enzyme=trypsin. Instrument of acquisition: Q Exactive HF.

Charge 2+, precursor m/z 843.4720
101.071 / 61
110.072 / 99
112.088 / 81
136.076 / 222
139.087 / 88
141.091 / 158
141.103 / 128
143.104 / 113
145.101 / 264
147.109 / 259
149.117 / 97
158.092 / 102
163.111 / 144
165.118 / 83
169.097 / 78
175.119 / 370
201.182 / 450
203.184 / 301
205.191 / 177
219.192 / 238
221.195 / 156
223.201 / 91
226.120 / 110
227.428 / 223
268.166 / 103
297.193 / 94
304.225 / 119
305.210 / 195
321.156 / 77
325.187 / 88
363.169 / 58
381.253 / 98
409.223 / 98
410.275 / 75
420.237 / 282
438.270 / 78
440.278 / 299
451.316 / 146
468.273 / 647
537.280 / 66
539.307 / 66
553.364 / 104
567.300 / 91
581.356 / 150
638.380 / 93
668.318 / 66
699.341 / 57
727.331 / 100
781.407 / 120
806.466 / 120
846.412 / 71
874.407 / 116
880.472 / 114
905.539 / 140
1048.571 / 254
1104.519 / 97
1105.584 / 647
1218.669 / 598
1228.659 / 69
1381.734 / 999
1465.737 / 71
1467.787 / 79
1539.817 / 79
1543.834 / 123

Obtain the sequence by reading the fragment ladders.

The precursor, m/z 843.4720 with charge state 2+, has neutral mass 1684.929 Da.

y series, C-terminal end first, starting from the mass of water plus a proton (19.018):
y1 175.119: +156.101 = R
y3 409.223: +234.104 = tentatively A + Y, or F + S, or H + P, order unknown
y4 537.280: +128.057 = Q
y5 668.318: +131.038 = M
y6 781.407: +113.089 = L/I
y7 880.472: +99.065 = V
y9 1048.571: +168.099 = tentatively A + P, order unknown
y10 1105.584: +57.013 = G
y11 1218.669: +113.085 = L/I
Final y -> MH+: 467.27 = Y with the terminal +304.21

Reading from the N-terminal end, the b series starts at a proton (1.007):
b1 468.273: +467.266 = Y with the terminal +304.21
b2 581.356: +113.083 = L/I
b3 638.380: +57.024 = G
b5 806.466: +168.086 = tentatively A + P, order unknown
b6 905.539: +99.073 = V

From these steps alone: (+304.21)-YLG[168.086 Da]VLMQ[234.104 Da]R. I and L are not distinguished.

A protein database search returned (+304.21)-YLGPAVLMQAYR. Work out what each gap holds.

168.086 = PA (calculated 168.090)
234.104 = AY (calculated 234.100)
Calculated mass 1684.928 Da; observed 1684.929 Da.

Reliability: 0.99
Peak labels: b1 468.273; y10 1105.584; y11 1218.669; y1 175.119; a1 440.278; y9 1048.571; immonium Y 136.076; b2 581.356; b6 905.539; y6 781.407; b5 806.466; y7 880.472; GPA internal 226.120; a2 553.364; LGP internal 268.166; y1-NH3 158.092; y3 409.223; PAVL internal 381.253; b3 638.380; GPAV internal 325.187; immonium R-NH3 112.088; y2-NH3 321.156; y5 668.318; y4 537.280; immonium Q 101.071; QAY internal 363.169